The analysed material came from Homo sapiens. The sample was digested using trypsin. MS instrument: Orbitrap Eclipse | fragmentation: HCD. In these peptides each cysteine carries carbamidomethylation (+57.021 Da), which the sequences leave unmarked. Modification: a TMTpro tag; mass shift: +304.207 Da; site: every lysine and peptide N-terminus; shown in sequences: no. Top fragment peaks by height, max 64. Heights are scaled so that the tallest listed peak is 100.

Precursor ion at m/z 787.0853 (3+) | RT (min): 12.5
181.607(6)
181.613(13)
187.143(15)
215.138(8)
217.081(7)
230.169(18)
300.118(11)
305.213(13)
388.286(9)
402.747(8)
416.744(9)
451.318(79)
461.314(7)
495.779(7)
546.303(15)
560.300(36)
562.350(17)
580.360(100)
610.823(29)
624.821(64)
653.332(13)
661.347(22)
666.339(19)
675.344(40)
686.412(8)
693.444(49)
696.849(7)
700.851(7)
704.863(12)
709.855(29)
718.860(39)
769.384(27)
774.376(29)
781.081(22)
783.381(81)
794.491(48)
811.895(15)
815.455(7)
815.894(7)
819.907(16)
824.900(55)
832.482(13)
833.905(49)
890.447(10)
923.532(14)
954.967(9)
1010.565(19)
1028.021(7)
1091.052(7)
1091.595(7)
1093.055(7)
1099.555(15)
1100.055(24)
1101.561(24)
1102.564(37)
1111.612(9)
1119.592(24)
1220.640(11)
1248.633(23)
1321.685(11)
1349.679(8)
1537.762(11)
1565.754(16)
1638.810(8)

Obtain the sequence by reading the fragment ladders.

The neutral mass calculated from the precursor m/z 787.0853 and charge 3+ is 2358.234 Da.

Start at 19.018 (water plus a proton) and follow the y series from the C-terminus:
y1 451.318: +432.300 = K(+304.21)
y2 580.360: +129.042 = E
y3 693.444: +113.084 = L/I
y4 794.491: +101.047 = T
y5 923.532: +129.041 = E
y6 1010.565: +87.033 = S
y7 1111.612: +101.047 = T
Remaining mass between the last y ion and MH+: 1247.63 = a gap of unknown composition

b ladder (N-terminus first), start = proton (1.007):
b1 461.314: +460.307 = R with the terminal +304.21
b ion 832.482: +371.168 = a gap of unknown composition
b ion 1119.592: +287.110 = a gap consistent with T + W
b ion 1248.633: +129.041 = E
b ion 1349.679: +101.046 = T
b ion 1565.754: +216.075 = a gap consistent with D + T, or E + S

Putting the steps together: R(371.168 Da)(287.110 Da)ETSETLEK. This is not a full sequence. Read L as L or I.

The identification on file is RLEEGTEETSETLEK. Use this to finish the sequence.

Gap 371.168 -> LEE (371.169)
Gap 287.110 -> GTE (287.112)
Its calculated mass is 2358.241 Da, and the precursor gives 2358.234.

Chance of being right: 99%
Peaks accounted for: 451.318 -> y1+, 580.360 -> y2+, 693.444 -> y3+, 794.491 -> y4+, 923.532 -> y5+, 1010.565 -> y6+, 1111.612 -> y7+, 461.314 -> b1+, 832.482 -> b4+, 416.744 -> b4++, 495.779 -> b6++, 1119.592 -> b7+, 560.300 -> b7++, 1248.633 -> b8+, 624.821 -> b8++, 1349.679 -> b9+, 675.344 -> b9++, 718.860 -> b10++, 1565.754 -> b11+, 783.381 -> b11++, 833.905 -> b12++, 890.447 -> b13++, 954.967 -> b14++, 562.350 -> y2-H2O+, 1638.810 -> y12-H2O+, 819.907 -> y12-H2O++, 686.412 -> b3-NH3+, 815.455 -> b4-NH3+, 1102.564 -> b7-NH3+, 666.339 -> b9-H2O++, 709.855 -> b10-H2O++, 774.376 -> b11-H2O++, 824.900 -> b12-H2O++, 1091.595 -> a7+, 1220.640 -> a8+, 1321.685 -> a9+, 1537.762 -> a11+, 781.081 -> precursor-H2O+++, 187.143 -> internal TL-CO, 215.138 -> internal TL, 217.081 -> internal SE, 305.213 -> intact tag